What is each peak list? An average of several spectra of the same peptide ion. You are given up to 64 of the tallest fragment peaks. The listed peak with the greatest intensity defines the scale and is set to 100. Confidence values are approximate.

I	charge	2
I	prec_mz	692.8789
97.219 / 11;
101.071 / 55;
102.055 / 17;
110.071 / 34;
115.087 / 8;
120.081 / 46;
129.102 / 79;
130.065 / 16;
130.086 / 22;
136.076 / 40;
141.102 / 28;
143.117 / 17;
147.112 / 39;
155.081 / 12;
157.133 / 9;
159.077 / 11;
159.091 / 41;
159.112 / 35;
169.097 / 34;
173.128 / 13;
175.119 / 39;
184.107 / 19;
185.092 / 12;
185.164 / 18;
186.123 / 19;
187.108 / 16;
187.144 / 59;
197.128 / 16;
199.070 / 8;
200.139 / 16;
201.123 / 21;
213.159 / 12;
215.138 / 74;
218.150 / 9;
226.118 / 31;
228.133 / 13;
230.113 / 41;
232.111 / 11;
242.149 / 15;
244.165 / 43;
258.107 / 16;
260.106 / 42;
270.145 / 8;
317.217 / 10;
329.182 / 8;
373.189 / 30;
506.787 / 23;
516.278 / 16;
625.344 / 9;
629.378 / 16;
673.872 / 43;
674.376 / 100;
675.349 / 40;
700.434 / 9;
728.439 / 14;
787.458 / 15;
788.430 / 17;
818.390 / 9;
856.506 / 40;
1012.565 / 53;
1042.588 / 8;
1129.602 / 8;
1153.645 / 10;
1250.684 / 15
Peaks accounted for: y_1 +K at 147.112, y_2 +P at 244.165, y_6 at 674.376, y_7 +L at 787.458, y_9 +PQ at 1012.565, y_9(2+) at 506.787, b_2 +QM at 260.106, b_3 +L at 373.189, y_1-H2O at 129.102, y_1-NH3 at 130.086, a_1 at 101.071, a_2 at 232.111, imm E at 102.055
Potential peptides:
#1 QMLPQLTESLPK (near certain)
Modifications: none | Calculated monoisotopic mass: 1383.7432 Da | Protein match: Multidrug resistance protein MdtB (mdtB, P76398) | Taxon: Escherichia coli

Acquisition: Source species: Escherichia coli. Note that fragmentation was by HCD.